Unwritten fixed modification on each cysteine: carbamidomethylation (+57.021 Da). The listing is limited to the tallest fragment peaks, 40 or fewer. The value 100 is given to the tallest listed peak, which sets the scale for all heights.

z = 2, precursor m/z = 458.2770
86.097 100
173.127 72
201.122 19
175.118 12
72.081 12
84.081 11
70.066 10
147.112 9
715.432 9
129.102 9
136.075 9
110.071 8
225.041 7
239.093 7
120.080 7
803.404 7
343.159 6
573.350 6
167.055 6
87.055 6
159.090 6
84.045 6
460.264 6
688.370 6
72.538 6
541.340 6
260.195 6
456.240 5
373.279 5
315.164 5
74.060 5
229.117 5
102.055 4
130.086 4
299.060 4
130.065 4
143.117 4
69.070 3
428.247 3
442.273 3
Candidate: SLGDGILIK
Chance of being right: 0.95
Molecular formula: C41H74N10O13
Explained intensity: 58%
Cleavages seen: 4 of 8
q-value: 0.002
Species: Nitrospira moscoviensis
Neutral mass: 914.539 Da
Annotation:
84.08,immonium K-NH3
86.10,immonium L/I
129.10,y1-H2O
130.09,y1-NH3
147.11,y1
173.13,a2
201.12,b2
260.20,y2
343.16,LGDG internal
373.28,y3
715.43,y7
Probable co-eluting peptide: IDDIWVR [z=2] - y1 175.12, b2 229.12, y3 460.26, y4 573.35, y5 688.37, y6 803.40

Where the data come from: Biological source: Nitrospira moscoviensis. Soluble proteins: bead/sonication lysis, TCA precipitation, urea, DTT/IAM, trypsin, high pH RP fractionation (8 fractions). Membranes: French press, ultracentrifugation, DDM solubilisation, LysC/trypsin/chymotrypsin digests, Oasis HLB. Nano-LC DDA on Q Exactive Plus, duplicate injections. Sample details: run type: fraction series; strain: M-1; genome: NZ_CP011801.1; material: cells; medium: NOB mineral salts medium with nitrite; setting: membrane bioreactor, steady state; extract: soluble protein fraction, high pH reversed-phase fractionated; fraction: high pH fraction 4. Enzyme used for proteolysis: trypsin.